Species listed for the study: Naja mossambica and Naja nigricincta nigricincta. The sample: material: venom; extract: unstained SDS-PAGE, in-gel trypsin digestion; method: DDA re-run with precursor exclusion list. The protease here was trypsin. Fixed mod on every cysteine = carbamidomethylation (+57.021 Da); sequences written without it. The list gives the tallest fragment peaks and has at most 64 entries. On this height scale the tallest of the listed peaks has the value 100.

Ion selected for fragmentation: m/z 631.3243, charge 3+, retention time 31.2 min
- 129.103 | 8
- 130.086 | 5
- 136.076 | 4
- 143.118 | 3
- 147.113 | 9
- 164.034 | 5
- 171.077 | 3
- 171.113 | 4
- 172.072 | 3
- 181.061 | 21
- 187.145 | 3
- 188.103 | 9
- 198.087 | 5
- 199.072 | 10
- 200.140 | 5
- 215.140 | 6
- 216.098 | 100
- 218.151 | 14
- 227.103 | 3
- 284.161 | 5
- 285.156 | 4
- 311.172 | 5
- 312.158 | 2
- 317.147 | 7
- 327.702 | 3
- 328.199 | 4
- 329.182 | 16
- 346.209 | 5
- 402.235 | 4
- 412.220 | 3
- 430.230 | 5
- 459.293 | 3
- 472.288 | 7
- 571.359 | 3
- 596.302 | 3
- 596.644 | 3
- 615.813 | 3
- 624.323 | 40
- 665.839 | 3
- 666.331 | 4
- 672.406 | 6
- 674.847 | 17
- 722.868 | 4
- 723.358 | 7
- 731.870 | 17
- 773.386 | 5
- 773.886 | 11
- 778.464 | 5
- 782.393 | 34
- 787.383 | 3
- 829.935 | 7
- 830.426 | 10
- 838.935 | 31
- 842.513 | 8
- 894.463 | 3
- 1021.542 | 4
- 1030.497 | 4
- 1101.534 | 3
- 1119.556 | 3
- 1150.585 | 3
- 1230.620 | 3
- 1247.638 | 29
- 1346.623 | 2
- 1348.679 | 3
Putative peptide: SQLTNTPEQDRYLQAK
Confidence: very high, 99%
Not ruled out: none in contention
Elemental formula: C80H130N24O29 | Intensity explained: 82% | Backbone bonds with an ion: 12 of 15 | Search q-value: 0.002 | Residues the ladder does not order: S1-Q2, Q9-D10, R11-Y12
Labelled peaks: 147.113 (y1), 218.151 (y2), 346.209 (y3), 459.293 (y4), 778.464 (y6), 1021.542 (y8), 1150.585 (y9), 1247.638 (y10), 624.323 (y10^2), 1348.679 (y11), 674.847 (y11^2), 731.870 (y12^2), 782.393 (y13^2), 838.935 (y14^2), 216.098 (b2), 329.182 (b3), 430.230 (b4), 773.886 (b13^2), 129.103 (y1-H2O), 130.086 (y1-NH3), 200.140 (y2-H2O), 328.199 (y3-H2O), 1230.620 (y10-NH3), 615.813 (y10-NH3^2), 665.839 (y11-H2O^2), 666.331 (y11-NH3^2), 722.868 (y12-H2O^2), 723.358 (y12-NH3^2), 773.386 (y13-H2O^2), 829.935 (y14-H2O^2), 830.426 (y14-NH3^2), 198.087 (b2-H2O), 199.072 (b2-NH3), 311.172 (b3-H2O), 312.158 (b3-NH3), 412.220 (b4-H2O), 188.103 (a2), 402.235 (a4), 187.145 (int LT-CO), 215.140 (int LT), 227.103 (int PE), 317.147 (int TNT), 136.076 (imm Y)